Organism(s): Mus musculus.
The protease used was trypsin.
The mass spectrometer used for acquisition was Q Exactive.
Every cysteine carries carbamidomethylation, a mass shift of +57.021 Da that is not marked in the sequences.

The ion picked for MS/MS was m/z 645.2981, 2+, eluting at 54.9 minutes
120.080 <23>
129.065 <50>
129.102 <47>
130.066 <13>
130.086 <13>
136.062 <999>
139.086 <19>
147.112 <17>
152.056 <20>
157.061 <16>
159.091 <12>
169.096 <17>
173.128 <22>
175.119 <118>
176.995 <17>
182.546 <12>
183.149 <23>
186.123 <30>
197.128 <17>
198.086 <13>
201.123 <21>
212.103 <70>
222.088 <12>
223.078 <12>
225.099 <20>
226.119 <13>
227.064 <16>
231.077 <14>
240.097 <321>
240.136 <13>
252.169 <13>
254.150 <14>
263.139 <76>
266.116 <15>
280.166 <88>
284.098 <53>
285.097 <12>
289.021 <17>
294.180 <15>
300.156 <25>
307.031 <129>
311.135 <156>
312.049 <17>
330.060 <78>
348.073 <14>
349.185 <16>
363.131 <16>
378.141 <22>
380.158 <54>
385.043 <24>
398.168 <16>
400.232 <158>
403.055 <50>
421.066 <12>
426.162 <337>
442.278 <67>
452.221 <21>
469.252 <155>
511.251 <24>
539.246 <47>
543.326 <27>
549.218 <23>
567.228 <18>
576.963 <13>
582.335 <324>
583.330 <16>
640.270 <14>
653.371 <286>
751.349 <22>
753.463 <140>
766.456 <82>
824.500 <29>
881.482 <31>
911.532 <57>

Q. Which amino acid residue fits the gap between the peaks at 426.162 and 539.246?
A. The gap equals 113.084 and corresponds to leucine or isoleucine (L/I), which has a residue mass of 113.084.

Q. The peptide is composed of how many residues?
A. Residues: 11.

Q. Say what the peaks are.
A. 426.162 is b4, 582.335 is y5-98, 240.097 is b2, 653.371 is y6-98, 400.232 is y3, 311.135 is b3, 469.252 is y4-98, 175.119 is y1, 766.456 is y7-98, 212.103 is a2, 539.246 is b5, 881.482 is y8-98, 300.156 is ADL internal, 511.251 is a5, 549.218 is y4-18, 378.141 is LS[Phospho]P internal, 751.349 is y6, 567.228 is y4, 398.168 is a4, 226.119 is PQ internal, 222.088 is b2-18

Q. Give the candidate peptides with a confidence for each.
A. [Gln->pyro-Glu]-QQADLALS[Phospho]PQR
ID confidence: near certain
Next best: n/a